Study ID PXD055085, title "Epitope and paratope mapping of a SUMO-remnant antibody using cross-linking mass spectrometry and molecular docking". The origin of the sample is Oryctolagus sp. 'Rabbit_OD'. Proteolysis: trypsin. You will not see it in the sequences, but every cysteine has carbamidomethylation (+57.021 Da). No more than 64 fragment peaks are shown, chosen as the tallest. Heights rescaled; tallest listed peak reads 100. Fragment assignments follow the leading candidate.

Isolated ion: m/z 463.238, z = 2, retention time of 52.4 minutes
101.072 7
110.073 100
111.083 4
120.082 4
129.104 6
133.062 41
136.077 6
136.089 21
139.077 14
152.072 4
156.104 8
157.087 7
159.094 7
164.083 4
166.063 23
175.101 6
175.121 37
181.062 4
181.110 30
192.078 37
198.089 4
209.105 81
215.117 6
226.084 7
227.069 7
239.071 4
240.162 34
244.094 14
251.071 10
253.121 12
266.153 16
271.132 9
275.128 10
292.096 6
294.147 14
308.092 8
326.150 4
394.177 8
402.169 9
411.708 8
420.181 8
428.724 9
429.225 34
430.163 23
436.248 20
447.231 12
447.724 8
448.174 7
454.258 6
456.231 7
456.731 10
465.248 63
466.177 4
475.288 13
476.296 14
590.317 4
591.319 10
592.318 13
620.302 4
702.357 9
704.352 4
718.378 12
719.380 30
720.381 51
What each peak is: nothing assigned
Candidates: no reliable match